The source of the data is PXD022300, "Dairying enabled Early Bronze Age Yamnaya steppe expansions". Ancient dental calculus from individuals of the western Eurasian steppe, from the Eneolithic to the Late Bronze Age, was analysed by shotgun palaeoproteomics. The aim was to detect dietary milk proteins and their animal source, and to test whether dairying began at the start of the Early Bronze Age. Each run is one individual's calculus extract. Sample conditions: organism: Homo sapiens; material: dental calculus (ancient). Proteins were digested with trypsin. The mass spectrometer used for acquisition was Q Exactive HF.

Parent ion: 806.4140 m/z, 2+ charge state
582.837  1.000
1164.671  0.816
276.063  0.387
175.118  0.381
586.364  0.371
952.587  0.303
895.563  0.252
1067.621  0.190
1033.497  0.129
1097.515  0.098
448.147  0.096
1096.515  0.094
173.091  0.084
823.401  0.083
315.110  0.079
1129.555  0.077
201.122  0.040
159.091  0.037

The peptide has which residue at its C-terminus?
Arginine (R).

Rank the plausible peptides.
ATC(+57.02)DPDGPLVAQVIR [99%]

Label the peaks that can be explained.
b(2) 173.091 | y(1) 175.118 | C(+57.02)D internal 276.063 | b(3)-H2O 315.110 | b(4) 448.147 | y(11) 2+ 582.837 | y(5) 586.364 | y(8) 895.563 | y(9) 952.587 | y(10) 1067.621 | y(11) 1164.671

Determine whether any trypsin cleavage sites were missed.
None.

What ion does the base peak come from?
The ion observed at m/z 582.837 is y(11) 2+. It represents the last 11 residues (PDGPLVAQVIR), charge 2+.

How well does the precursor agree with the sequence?
The m/z should be 806.4116 in theory, so the error is +3.0 ppm.

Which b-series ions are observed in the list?
b2 and b4.